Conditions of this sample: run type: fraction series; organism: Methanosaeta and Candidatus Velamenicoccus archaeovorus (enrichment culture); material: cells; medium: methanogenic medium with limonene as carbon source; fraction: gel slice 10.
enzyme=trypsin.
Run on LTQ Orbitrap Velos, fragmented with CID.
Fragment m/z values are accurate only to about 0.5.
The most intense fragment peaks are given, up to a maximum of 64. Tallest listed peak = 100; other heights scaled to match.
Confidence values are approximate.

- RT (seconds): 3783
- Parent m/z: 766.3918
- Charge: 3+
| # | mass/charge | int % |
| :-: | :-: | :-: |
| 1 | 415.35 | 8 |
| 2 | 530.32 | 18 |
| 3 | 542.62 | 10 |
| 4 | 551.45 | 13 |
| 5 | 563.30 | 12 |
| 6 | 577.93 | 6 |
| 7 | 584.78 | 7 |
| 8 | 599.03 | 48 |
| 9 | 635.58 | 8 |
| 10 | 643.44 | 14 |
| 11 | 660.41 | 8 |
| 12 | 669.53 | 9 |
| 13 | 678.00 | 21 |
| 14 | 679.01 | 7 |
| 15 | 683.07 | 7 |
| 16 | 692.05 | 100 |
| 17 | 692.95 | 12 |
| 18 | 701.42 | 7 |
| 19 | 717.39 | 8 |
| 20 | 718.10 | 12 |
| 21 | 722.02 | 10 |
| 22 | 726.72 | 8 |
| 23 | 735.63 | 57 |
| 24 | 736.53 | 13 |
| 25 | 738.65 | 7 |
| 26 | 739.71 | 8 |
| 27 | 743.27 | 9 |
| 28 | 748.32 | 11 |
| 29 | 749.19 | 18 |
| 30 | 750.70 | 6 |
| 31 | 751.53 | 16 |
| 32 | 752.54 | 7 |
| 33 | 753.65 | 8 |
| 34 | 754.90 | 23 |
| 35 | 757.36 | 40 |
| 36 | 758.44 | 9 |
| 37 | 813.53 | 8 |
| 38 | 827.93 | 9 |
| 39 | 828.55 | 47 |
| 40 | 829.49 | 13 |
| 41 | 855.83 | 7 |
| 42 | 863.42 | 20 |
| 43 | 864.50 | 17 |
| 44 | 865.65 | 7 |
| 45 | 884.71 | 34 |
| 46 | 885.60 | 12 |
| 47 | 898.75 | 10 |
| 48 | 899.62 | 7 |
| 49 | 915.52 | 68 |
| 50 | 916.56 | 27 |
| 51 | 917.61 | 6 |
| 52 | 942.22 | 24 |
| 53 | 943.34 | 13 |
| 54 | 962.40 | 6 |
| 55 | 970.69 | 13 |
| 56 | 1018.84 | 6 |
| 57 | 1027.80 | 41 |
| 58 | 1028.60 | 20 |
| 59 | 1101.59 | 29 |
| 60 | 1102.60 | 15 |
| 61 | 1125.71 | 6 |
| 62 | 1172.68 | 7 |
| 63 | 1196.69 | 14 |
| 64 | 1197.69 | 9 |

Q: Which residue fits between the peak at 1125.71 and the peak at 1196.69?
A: A residue mass of 71.04, that of alanine (A), matches the observed gap of 70.98.

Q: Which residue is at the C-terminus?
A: Lysine, written K.

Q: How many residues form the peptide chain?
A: Length: 22 residues.

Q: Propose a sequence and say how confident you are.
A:
  GKDLSHIIGGFAWSANLDGNPK, very high, 99%

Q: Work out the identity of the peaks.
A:
b13++ 692.05
y9+ 915.52
b14++ 735.63
b12++ 599.03
y8+ 828.55
b20++ 1027.80
y7+ 757.36
b17++ 884.71
y10+ 1101.59
y9+ M+1 916.56
b18++ 942.22
y5+ 530.32
b7+ 751.53
y10+ M+1 1102.60
b12+ 1196.69
y6+ 643.44
b19++ 970.69
y10++ 551.45
y8+ M+1 829.49
b11++ 563.30
b16++ 827.93
b12+ M+1 1197.69
y7+ M+1 758.44
y12++ 660.41
y14++ 717.39
y4+ 415.35
b7+ M+1 752.54
b13-H2O++ 683.07
y11+ 1172.68
y11-H2O++ 577.93
b11+ 1125.71

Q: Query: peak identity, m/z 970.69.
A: mz=970.69; ion=b19++; description=the first 19 residues (GKDLSHIIGGFAWSANLDG), charge 2+

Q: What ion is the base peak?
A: You are looking at b13++ at m/z 692.05, which corresponds to the first 13 residues (GKDLSHIIGGFAW), charge 2+.

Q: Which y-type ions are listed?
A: y4, y5, y6, y7, y8, y9, y10, y11, y12 and y14.